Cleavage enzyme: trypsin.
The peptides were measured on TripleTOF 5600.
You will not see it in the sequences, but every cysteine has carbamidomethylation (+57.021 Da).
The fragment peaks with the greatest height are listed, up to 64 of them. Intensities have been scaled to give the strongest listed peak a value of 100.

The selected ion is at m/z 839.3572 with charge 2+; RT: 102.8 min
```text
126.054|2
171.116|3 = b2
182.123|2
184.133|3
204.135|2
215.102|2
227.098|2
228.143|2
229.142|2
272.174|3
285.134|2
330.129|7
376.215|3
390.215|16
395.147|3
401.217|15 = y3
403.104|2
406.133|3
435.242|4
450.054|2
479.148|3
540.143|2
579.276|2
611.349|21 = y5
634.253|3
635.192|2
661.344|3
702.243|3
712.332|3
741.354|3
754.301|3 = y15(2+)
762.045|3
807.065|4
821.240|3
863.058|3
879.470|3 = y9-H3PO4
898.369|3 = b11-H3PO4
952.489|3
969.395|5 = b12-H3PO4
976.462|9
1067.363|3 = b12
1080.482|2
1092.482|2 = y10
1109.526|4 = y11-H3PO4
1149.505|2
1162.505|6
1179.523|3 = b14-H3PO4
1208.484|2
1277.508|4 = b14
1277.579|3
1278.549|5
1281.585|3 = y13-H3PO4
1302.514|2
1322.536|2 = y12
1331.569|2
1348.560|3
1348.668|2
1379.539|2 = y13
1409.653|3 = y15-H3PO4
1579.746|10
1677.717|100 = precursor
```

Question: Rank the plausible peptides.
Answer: VAGAGDDDGS[+79.9663]AAPLPER
Conf.: confident, 99%

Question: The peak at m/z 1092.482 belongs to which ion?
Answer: The identity of the m/z 1092.482 peak is y10: the last 10 residues (DGSAAPLPER), charge 1+.

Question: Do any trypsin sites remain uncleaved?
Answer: Zero missed sites.

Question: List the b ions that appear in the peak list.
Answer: b2, b12 and b14.